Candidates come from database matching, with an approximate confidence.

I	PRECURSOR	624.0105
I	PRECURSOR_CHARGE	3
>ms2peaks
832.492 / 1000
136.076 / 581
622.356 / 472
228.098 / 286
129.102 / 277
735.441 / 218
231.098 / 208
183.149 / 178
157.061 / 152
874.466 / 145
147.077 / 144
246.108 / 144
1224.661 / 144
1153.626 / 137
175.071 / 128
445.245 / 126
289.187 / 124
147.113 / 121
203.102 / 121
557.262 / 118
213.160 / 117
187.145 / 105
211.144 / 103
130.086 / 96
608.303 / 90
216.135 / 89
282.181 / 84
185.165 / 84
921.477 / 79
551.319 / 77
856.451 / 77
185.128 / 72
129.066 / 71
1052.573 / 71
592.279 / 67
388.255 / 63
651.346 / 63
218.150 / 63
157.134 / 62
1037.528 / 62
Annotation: 147.11 [y1 +K], 218.15 [y2 +A], 289.19 [y3 +A], 388.26 [y4 +V], 551.32 [y5 +Y], 622.36 [y6 +A], 735.44 [y7 +L], 832.49 [y8 +P], 1052.57 [y10 +GY], 1153.63 [y11 +T], 1224.66 [y12 +A], 175.07 [b2 +SS], 246.11 [b3 +A], 874.47 [b10], 1037.53 [b11 +Y], 129.10 [y1-H2O], 130.09 [y1-NH3], 157.06 [b2-H2O], 228.10 [b3-H2O], 856.45 [b10-H2O], 651.35 [b14-NH3++], 147.08 [a2], 157.13 [int(AL-CO)], 183.15 [int(PL-CO)], 185.13 [int(AL)], 211.14 [int(PL)], 216.14 [int(SK)], 282.18 [int(PLA)], 445.25 [int(YPLA)], 136.08 [Imm-Y]
Call: SSALASKATGYPLAYVAAK as its M+1 isotope
How sure: 0.99
Molecular formula: C85H137N21O26
Theoretical neutral mass: 1868.0044 Da
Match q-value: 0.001
Measured neutral mass: 1869.010 Da (M+1 peak)
Order not shown by the fragments: L4-K7

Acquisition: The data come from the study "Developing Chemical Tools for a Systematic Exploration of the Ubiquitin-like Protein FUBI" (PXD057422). The biological source of the sample is Homo sapiens. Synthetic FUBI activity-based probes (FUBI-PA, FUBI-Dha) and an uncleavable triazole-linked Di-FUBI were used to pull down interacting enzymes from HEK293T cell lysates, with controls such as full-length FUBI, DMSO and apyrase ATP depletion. Digestion was done with trypsin. Spectra were acquired on Orbitrap Exploris 480. Multiply charged fragments may be listed at their singly charged m/z, since the data were charge-deconvoluted.